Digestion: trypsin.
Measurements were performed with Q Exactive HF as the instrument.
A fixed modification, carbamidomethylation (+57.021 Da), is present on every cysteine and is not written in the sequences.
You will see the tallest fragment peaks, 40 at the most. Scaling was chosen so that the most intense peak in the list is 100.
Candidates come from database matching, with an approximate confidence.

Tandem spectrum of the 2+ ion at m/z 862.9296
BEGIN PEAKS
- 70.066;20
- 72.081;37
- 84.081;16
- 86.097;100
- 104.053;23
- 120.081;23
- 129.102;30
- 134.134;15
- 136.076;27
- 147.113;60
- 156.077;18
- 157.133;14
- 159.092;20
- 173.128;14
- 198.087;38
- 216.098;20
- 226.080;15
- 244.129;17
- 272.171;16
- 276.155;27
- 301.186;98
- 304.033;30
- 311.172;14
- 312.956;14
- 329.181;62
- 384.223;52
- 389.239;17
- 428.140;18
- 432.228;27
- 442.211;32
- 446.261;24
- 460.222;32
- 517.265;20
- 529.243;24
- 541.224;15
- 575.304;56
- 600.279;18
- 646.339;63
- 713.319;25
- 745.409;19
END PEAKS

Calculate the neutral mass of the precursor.
(m/z − 1.00728) × 2 = 1723.845 Da.

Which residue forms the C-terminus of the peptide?
K, that is, lysine.

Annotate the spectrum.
{"y(1) +K": 147.113, "y(2) +E": 276.155, "y(3) +L": 389.239, "y(4) +G": 446.261, "y(5) +E": 575.304, "y(6) +A": 646.339, "y(7) +V": 745.409, "b(3) +GTG": 216.098, "b(4) +L": 329.181, "b(5) +M": 460.222, "y(1)-H2O": 129.102, "b(3)-H2O": 198.087, "b(4)-H2O": 311.172, "b(5)-H2O": 442.211, "b(6)-H2O": 529.243, "b(7)-H2O": 600.279, "a(4)": 301.186, "a(5)": 432.228, "V immonium": 72.081, "K-NH3 immonium": 84.081, "L/I immonium": 86.097, "M immonium": 104.053, "F immonium": 120.081}

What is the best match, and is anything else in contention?
GTGLMSATNFVAEGLEK [99%]

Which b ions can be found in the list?
b3, b4 and b5.

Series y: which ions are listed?
y1, y2, y3, y4, y5, y6 and y7.